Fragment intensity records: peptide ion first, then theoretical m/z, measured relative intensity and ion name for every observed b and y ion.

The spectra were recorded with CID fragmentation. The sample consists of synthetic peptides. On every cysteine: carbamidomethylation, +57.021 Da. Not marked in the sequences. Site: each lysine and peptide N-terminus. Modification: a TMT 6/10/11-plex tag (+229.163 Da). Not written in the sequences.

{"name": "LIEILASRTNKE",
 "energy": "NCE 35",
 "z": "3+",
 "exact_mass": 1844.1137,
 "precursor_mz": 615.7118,
 "mass_to_charge": [343.254, 438.759, 456.338, 482.275, 505.318, 517.793, 563.363, 574.335, 585.381, 619.361, 630.877, 670.909, 695.399, 698.465, 720.409, 751.941, 811.549, 849.538, 882.586, 963.542, 969.618, 1034.579],
 "relInt": [278, 55, 194, 55, 139, 55, 444, 166, 694, 55, 777, 111, 333, 527, 638, 999, 333, 28, 194, 28, 55, 55],
 "label": ["b1", "y5(2+)", "b2", "y6(2+)", "y2", "y7(2+)", "b8(2+)", "y8(2+)", "b3", "y3", "y9(2+)", "b10(2+)", "y10(2+)", "b4", "y4", "y11(2+)", "b5", "b11(2+)", "b6", "y6", "b7", "y7"]}

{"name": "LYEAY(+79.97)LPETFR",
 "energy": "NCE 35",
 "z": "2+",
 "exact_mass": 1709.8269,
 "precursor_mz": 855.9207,
 "mass_to_charge": [322.187, 343.254, 423.235, 506.318, 538.744, 552.278, 635.360, 649.330, 684.797, 706.397, 762.414, 949.427, 1005.444, 1062.511, 1076.481, 1159.564, 1205.524, 1288.606, 1368.587, 1389.654, 1536.723],
 "relInt": [90, 430, 669, 380, 20, 30, 779, 669, 20, 280, 240, 370, 180, 999, 589, 30, 30, 769, 549, 20, 60],
 "label": ["y2", "b1", "y3", "b2", "y8(2+)", "y4", "b3", "y5", "y10(2+)", "b4", "y6", "b5", "y7", "b6", "y8", "b7", "y9", "b8", "y10", "b9", "b10"]}

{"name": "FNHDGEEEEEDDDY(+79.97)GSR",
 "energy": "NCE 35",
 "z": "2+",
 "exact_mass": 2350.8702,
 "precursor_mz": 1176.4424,
 "mass_to_charge": [377.239, 491.282, 562.202, 628.340, 677.229, 712.230, 743.367, 792.256, 800.389, 895.845, 907.283, 929.431, 931.305, 988.327, 1017.360, 1036.326, 1058.474, 1089.387, 1187.517, 1294.411, 1316.559, 1423.453, 1445.602, 1560.629, 1609.517, 1675.656, 1724.544, 1790.683, 1861.603, 1975.646],
 "relInt": [40, 80, 290, 80, 320, 60, 999, 400, 30, 20, 120, 150, 20, 20, 10, 40, 150, 40, 70, 50, 130, 50, 110, 340, 709, 270, 50, 250, 30, 20],
 "label": ["b1", "b2", "y4", "b3", "y5", "y11(2+)", "b4", "y6", "b5", "b13(2+)", "y7", "b6", "y15(2+)", "y16(2+)", "b14(2+)", "y8", "b7", "b16(2+)", "b8", "y10", "b9", "y11", "b10", "b11", "y13", "b12", "y14", "b13", "y15", "y16"]}

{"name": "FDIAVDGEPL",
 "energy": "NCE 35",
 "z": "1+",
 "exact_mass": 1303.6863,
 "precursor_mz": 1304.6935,
 "mass_to_charge": [492.266, 605.350, 676.387, 775.455, 890.482, 947.504, 1076.546, 1173.599],
 "relInt": [120, 70, 120, 140, 569, 80, 999, 20],
 "label": ["b2", "b3", "b4", "b5", "b6", "b7", "b8", "b9"]}

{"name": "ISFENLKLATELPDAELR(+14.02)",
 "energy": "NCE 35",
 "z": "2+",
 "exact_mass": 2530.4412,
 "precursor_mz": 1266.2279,
 "mass_to_charge": [430.286, 431.261, 502.298, 577.355, 617.325, 706.397, 714.378, 737.955, 788.479, 799.969, 820.440, 827.462, 853.000, 856.511, 909.542, 913.533, 933.524, 956.505, 958.069, 978.054, 1015.582, 1051.588, 1057.552, 1128.589, 1241.674, 1290.782, 1403.866, 1474.903, 1575.951, 1598.932, 1704.994, 1712.016, 1818.078, 1826.058, 1915.130, 1955.101],
 "relInt": [80, 50, 999, 80, 40, 270, 579, 30, 70, 50, 340, 739, 350, 100, 440, 470, 300, 200, 150, 30, 470, 300, 480, 669, 529, 619, 539, 390, 130, 230, 420, 60, 330, 80, 10, 30],
 "label": ["b2", "y3", "y4", "b3", "y5", "b4", "y6", "b9(2+)", "b10(2+)", "y12(2+)", "b5", "y7", "b11(2+)", "y13(2+)", "b12(2+)", "y14(2+)", "b6", "y8", "b13(2+)", "y15(2+)", "b14(2+)", "y16(2+)", "y9", "y10", "y11", "b7", "b8", "b9", "b10", "y12", "b11", "y13", "b12", "y14", "b13", "y15"]}

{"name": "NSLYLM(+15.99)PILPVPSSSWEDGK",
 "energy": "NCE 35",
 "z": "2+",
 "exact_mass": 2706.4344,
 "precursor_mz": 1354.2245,
 "mass_to_charge": [431.245, 433.297, 544.329, 548.324, 677.367, 707.393, 709.362, 765.904, 820.477, 822.446, 863.446, 944.490, 950.478, 967.512, 1001.032, 1037.510, 1064.565, 1124.542, 1177.649, 1221.595, 1290.733, 1320.663, 1387.786, 1417.716, 1486.854, 1530.800, 1643.884, 1740.937, 1887.972],
 "relInt": [60, 230, 150, 30, 40, 370, 40, 10, 539, 40, 40, 50, 90, 639, 30, 60, 50, 30, 300, 869, 779, 60, 10, 999, 220, 320, 30, 659, 90],
 "label": ["b2", "y2", "b3", "y3", "y4", "b4", "y11(2+)", "y12(2+)", "b5", "y13(2+)", "y5", "y15(2+)", "y6", "b6", "y16(2+)", "y7", "b7", "y8", "b8", "y9", "b9", "y10", "b10", "y11", "b11", "y12", "y13", "y14", "y15"]}

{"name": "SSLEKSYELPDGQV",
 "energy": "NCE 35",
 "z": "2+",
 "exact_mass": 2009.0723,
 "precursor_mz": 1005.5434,
 "mass_to_charge": [515.246, 517.318, 627.361, 628.330, 646.361, 682.867, 691.882, 748.424, 796.950, 854.464, 882.975, 947.004, 1090.651, 1253.714, 1364.726, 1382.757, 1495.841],
 "relInt": [90, 10, 40, 50, 40, 10, 360, 370, 30, 999, 40, 150, 30, 40, 30, 150, 240],
 "label": ["y5", "b3", "b7(2+)", "y6", "b4", "y10(2+)", "b8(2+)", "b9(2+)", "b10(2+)", "b11(2+)", "b12(2+)", "b13(2+)", "b6", "b7", "y10", "b8", "b9"]}